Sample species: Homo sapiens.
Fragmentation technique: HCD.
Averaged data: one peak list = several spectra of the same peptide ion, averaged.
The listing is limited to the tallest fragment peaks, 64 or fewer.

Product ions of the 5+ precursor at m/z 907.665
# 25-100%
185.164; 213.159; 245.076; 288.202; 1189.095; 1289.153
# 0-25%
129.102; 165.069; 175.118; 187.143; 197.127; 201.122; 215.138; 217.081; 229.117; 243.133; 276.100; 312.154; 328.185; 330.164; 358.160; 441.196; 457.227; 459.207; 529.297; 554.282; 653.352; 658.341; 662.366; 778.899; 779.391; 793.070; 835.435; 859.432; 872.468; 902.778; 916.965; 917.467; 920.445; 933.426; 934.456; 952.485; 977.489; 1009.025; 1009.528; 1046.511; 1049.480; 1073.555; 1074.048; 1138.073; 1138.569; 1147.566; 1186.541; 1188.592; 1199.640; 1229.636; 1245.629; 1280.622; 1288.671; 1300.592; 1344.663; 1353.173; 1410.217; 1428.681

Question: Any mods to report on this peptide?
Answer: Affirmative: oxidation on M14.

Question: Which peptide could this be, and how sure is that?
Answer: VLDELTLTKADLEM(+15.99)QIESLTEELAYLKKNHEEEMKDLR
Confidence in the match: 99%

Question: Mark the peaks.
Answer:
m/z 175.118: y1
m/z 185.164: a2
m/z 187.143: int. LT-CO
m/z 197.127: int. LT-H2O
m/z 201.122: int. SL
m/z 213.159: b2
m/z 215.138: int. LT
m/z 217.081: int. ES
m/z 229.117: int. LD
m/z 243.133: int. EL
m/z 245.076: int. DE
m/z 276.100: int. M(+15.99)Q
m/z 288.202: y2
m/z 312.154: int. IES-H2O
m/z 328.185: b3
m/z 330.164: int. IES
m/z 358.160: int. LDE
m/z 457.227: b4
m/z 459.207: int. DELT
m/z 653.352: b6-H2O
m/z 662.366: y5
m/z 778.899: y12(2+)
m/z 779.391: y12(2+) M+1
m/z 835.435: y13(2+)
m/z 859.432: y21(3+)
m/z 916.965: y14(2+)
m/z 917.467: y14(2+) M+1
m/z 920.445: y7
m/z 952.485: y15(2+)
m/z 1009.025: y16(2+)
m/z 1009.528: y16(2+) M+1
m/z 1049.480: y8
m/z 1073.555: y17(2+)
m/z 1074.048: y17(2+) M+1
m/z 1138.073: y18(2+)
m/z 1138.569: y18(2+) M+1
m/z 1186.541: y9
m/z 1188.592: y19(2+)
m/z 1189.095: y19(2+) M+1
m/z 1199.640: b11
m/z 1300.592: y10
m/z 1344.663: y22-NH3(2+)
m/z 1353.173: y22(2+)
m/z 1428.681: y11

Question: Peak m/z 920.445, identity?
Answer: mz=920.445; ion=y7; description=the last 7 residues (EEMKDLR), charge 1+

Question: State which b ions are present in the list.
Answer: b2, b3, b4 and b11.